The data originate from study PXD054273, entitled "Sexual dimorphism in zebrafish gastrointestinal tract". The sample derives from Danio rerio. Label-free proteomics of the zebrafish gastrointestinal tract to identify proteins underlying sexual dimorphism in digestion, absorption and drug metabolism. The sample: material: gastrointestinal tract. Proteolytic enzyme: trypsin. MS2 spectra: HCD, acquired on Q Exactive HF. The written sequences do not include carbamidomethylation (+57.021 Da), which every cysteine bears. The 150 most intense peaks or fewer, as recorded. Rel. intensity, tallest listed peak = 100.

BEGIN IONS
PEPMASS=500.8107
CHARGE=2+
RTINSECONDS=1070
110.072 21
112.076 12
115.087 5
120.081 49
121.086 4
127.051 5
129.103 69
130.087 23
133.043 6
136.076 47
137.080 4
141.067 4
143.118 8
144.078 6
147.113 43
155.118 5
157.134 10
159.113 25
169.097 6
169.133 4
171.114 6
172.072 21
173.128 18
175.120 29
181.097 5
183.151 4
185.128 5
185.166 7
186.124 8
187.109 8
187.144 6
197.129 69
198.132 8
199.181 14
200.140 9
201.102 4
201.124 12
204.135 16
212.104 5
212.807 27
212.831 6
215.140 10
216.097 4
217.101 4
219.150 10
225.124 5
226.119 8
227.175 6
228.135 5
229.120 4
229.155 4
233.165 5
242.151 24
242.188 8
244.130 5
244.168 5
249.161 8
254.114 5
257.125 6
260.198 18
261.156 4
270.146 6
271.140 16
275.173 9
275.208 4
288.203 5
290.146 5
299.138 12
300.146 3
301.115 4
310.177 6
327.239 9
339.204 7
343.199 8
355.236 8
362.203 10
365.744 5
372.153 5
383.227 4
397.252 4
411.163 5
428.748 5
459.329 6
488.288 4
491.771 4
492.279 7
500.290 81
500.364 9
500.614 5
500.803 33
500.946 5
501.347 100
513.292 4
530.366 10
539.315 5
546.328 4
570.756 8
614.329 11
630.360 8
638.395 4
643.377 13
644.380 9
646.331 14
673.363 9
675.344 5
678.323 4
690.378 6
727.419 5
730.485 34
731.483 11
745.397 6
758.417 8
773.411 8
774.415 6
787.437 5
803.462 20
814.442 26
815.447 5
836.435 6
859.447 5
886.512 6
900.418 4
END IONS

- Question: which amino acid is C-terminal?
  Lysine (K).

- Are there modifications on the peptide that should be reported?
  No, nothing to report.

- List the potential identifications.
  NGVSLAALKK [confident]

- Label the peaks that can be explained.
  129.103: y1-H2O | 147.113: y1 | 730.485: y7 | 130.087: y1-NH3 | 172.072: b2 | 271.140: b3 | 731.483: y7+i | 530.366: y5 | 144.078: a2 | 459.329: y4 | 254.114: b3-NH3 | 365.744: y7²⁺ | 275.208: y2

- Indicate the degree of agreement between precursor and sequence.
  Theoretical m/z 500.8111; mass error -0.8 ppm.